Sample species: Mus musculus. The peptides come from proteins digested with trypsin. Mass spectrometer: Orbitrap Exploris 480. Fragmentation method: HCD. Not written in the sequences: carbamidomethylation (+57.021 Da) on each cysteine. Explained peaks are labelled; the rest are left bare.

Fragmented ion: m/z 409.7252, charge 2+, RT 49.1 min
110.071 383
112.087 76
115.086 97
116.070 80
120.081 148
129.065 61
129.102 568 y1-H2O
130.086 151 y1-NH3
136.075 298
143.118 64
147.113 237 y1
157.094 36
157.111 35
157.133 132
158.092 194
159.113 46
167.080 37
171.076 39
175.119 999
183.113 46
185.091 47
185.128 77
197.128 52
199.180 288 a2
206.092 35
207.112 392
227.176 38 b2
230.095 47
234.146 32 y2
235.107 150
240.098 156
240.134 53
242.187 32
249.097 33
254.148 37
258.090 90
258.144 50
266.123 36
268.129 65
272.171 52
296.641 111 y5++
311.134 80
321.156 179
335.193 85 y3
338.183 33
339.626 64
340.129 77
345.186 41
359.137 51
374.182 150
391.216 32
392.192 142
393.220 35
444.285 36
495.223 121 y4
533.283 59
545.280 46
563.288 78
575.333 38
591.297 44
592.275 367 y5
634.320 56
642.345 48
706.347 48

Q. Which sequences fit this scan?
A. LLPCTSK
Est. probability: 0.98

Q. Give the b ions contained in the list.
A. b2.

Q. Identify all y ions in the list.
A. y1, y2, y3, y4 and y5.

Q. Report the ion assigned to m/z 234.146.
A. For m/z 234.146, the assignment is y2: the last 2 residues (SK), charge 1+.

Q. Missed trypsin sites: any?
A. No missed cleavages.